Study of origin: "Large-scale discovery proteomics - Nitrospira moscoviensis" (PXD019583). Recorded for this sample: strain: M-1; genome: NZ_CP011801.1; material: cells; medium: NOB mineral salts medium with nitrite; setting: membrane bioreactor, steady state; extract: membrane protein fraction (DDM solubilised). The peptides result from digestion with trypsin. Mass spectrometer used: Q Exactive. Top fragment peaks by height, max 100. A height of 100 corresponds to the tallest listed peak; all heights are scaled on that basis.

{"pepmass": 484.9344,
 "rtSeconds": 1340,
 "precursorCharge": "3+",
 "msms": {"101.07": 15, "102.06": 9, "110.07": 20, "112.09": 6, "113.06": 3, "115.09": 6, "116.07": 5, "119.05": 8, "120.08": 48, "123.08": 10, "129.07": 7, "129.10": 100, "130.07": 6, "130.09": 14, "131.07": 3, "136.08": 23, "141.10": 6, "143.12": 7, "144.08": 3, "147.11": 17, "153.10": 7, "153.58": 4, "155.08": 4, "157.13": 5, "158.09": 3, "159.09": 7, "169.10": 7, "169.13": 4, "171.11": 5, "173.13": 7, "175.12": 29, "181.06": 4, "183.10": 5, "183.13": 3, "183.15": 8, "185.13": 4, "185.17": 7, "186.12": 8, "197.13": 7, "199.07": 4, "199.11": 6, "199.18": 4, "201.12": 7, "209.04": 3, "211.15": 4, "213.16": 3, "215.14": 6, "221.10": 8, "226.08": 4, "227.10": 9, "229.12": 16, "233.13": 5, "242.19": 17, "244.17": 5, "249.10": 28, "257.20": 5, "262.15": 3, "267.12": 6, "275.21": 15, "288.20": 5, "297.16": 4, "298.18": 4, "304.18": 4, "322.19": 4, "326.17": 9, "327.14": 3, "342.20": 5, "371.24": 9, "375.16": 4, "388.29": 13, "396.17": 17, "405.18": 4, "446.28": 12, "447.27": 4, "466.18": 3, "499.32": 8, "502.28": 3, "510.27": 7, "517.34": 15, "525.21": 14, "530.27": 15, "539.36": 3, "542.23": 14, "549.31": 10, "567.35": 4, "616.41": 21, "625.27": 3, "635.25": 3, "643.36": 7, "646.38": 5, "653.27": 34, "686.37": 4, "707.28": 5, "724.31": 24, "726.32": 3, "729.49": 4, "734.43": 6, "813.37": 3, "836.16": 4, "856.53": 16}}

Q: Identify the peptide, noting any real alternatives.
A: (pyro)-QHFEQAIVELKK, 99%

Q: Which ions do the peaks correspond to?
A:
- 101.07: imm Q
- 102.06: imm E
- 110.07: imm H
- 120.08: imm F
- 129.10: y1-H2O
- 130.09: y1-NH3
- 147.11: y1
- 221.10: a2
- 249.10: b2
- 257.20: y2-H2O
- 275.21: y2
- 327.14: b5 2+
- 342.20: int. IVE
- 388.29: y3
- 396.17: b3
- 405.18: int. FEQ
- 499.32: y4-H2O
- 517.34: y4
- 525.21: b4
- 542.23: int. HFEQ
- 616.41: y5
- 635.25: b5-H2O
- 653.27: b5
- 707.28: b6-NH3
- 724.31: b6
- 729.49: y6
Probable co-eluting peptide: RFPELSSETFSR, charge 3, m/z 485.91; its peaks: y1 175.12, y2 262.15, b2 304.18, y4 510.27, b4 530.27, b5 643.36, y7 813.37